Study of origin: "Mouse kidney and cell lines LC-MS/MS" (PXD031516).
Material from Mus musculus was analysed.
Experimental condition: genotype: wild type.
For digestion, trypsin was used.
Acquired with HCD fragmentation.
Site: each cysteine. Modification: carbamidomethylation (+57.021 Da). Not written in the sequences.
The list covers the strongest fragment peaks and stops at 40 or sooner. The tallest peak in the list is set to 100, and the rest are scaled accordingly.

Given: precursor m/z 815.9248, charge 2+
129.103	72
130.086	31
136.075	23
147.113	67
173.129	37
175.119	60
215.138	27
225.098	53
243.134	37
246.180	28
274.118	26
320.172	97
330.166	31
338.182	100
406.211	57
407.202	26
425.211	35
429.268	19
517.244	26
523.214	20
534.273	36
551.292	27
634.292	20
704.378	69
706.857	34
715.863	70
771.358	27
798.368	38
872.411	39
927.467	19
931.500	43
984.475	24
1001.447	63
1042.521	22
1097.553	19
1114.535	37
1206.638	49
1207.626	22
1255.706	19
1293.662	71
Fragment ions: y1+ (147.113), y2+ (246.180), y3+ (406.211), y4+ (534.273), y6+ (704.378), y8+ (931.500), y10+ (1206.638), y11+ (1293.662), y12++ (715.863), b3+ (338.182), b4+ (425.211), b8+ (927.467), b9+ (984.475), b10+ (1097.553), y1-H2O+ (129.103), y1-NH3+ (130.086), y4-NH3+ (517.244), y9-NH3+ (1042.521), y12-H2O++ (706.857), b3-H2O+ (320.172), b4-H2O+ (407.202), b11-H2O+ (1207.626), a2+ (173.129), int. HS (225.098)
Top hit: SIHSFQNLGIQCVK (0.99)
Modifications: only the fixed ones
Cleavages seen: 10 of 13
Neutral mass: 1629.835 Da
Order taken from the database: S1-I2, F5-Q6, N7-L8